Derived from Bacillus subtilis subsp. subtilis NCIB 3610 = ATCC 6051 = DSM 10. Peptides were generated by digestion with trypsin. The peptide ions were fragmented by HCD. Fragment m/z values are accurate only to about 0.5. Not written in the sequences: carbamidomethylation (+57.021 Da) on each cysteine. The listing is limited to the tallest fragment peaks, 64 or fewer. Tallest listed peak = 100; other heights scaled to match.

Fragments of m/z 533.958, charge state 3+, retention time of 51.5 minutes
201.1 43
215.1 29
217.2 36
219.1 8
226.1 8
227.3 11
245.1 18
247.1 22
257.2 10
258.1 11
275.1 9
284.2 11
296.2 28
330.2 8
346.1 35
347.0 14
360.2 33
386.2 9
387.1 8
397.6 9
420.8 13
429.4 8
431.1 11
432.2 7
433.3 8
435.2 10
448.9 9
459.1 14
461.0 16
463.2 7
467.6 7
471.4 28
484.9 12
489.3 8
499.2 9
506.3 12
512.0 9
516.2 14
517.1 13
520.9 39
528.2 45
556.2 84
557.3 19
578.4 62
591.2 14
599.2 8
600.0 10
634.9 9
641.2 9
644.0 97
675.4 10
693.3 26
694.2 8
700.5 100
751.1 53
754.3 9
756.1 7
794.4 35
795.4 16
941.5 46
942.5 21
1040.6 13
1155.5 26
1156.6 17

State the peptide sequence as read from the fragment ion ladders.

A precursor at m/z 533.958 with charge 3+ means a neutral mass of 1598.852 Da.

y series read C-terminus first; origin at water plus a proton (19.018):
y2 275.1: +256.1 = a mass that would fit K/Q + K/Q
y3 346.1: +71.0 = A
y4 459.1: +113.0 = L/I
y5 556.2: +97.1 = P
y6 693.3: +137.1 = H
y7 794.4: +101.1 = T
y8 941.5: +147.1 = F
y9 1040.6: +99.1 = V
y10 1155.5: +114.9 = D
Last y ion to MH+: 444.4 = a gap, left open

Combined: (444.4 Da)DVFTHPLA(256.1 Da). These steps give only the mass of each gap. L is written for L/I.

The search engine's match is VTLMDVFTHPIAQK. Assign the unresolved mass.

444.4 = VTLM (calculated 444.241)
256.1 = QK (calculated 256.154)
Calculated mass 1598.849 Da; observed 1598.852 Da.

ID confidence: 99%
Fragment annotation:
- 201.1: b2
- 257.2: y2-H2O
- 275.1: y2
- 296.2: b3-H2O
- 330.2: b6^2+
- 346.1: y3
- 397.6: y7^2+
- 429.4: y11^3+
- 459.1: y4
- 471.4: y8^2+
- 520.9: y9^2+
- 528.2: parent-H2O^3+
- 556.2: y5
- 557.3: y5 isotope
- 578.4: y10^2+
- 634.9: y11-H2O^2+
- 641.2: b6-H2O
- 644.0: y11^2+
- 675.4: y6-H2O
- 693.3: y6
- 694.2: y6 isotope
- 700.5: y12^2+
- 751.1: y13^2+
- 794.4: y7
- 795.4: y7 isotope
- 941.5: y8
- 942.5: y8 isotope
- 1040.6: y9
- 1155.5: y10
- 1156.6: y10 isotope